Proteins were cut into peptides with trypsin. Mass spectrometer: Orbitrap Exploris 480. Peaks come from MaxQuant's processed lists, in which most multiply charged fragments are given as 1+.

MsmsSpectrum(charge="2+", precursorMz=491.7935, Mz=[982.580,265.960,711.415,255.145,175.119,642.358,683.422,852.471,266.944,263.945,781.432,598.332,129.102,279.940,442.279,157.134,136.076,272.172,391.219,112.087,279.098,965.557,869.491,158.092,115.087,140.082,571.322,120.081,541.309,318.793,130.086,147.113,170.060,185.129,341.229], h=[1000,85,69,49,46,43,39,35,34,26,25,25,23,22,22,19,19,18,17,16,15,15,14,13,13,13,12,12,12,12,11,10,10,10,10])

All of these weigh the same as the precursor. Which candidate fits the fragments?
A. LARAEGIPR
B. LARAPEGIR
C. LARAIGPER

A
Per candidate, the matched b and y ions number 11 for A, 6 for B and 6 for C.

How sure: 99%
Peak annotations: 112.087 -> immonium R-NH3; 157.134 -> a2; 158.092 -> y1-NH3; 175.119 -> y1; 185.129 -> b2; 255.145 -> y2-NH3; 272.172 -> y2; 341.229 -> b3; 391.219 -> y7-NH3++; 442.279 -> y4; 541.309 -> b5; 571.322 -> y5; 598.332 -> b6; 642.358 -> y6; 683.422 -> a7; 711.415 -> b7; 781.432 -> y7-NH3; 852.471 -> y8-NH3; 869.491 -> y8; 982.580 -> precursor